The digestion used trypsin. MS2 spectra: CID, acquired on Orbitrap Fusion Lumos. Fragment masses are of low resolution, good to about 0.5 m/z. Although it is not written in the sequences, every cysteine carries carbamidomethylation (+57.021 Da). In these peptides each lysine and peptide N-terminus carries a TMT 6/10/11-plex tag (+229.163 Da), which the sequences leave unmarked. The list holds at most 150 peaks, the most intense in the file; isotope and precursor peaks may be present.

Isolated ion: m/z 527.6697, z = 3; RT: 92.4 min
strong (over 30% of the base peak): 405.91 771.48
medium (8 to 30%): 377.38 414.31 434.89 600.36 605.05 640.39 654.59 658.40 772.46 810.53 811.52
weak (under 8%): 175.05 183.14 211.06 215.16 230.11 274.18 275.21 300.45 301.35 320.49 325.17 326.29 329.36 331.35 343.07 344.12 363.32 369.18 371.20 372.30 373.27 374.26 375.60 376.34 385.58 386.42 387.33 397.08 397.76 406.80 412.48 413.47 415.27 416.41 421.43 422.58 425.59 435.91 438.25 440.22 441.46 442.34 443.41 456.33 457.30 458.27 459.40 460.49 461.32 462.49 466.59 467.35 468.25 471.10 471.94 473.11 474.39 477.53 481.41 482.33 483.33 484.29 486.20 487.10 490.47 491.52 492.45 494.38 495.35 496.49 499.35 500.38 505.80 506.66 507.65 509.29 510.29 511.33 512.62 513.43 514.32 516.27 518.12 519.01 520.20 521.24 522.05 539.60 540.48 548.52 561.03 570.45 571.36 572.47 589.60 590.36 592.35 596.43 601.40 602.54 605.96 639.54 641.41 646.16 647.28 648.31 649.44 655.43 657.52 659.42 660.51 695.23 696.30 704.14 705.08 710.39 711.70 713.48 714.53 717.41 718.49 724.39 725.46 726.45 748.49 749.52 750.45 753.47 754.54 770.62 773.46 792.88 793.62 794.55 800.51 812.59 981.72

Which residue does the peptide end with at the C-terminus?
Arginine, R.

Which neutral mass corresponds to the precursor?
(m/z − 1.00728) × 3 = 1579.987 Da.

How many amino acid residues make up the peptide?
12 residues.

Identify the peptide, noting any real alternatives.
{"IIDSLPINLVVR": "firm, 99%"}

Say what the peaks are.
274.18 (y2), 373.27 (y3), 486.20 (y4), 600.36 (y5), 713.48 (y6), 810.53 (y7), 405.91 (y7 2+), 658.40 (b4), 771.48 (b5), 434.89 (b6 2+), 491.52 (b7 2+), 605.05 (b9 2+), 654.59 (b10 2+), 704.14 (b11 2+), 640.39 (b4-H2O), 753.47 (b5-H2O), 374.26 (y3 isotope), 487.10 (y4 isotope), 601.40 (y5 isotope), 641.41 (b4-H2O isotope), 659.42 (b4 isotope), 714.53 (y6 isotope), 754.54 (b5-H2O isotope), 772.46 (b5 isotope), 811.52 (y7 isotope)

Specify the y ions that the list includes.
y2, y3, y4, y5, y6 and y7.

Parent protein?
Glycosyltransferase (Synpcc7942_0050, Q31S87), residues 302 to 313.

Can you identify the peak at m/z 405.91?
Ion y7 2+ is the peak at m/z 405.91: the last 7 residues (PINLVVR), charge 2+.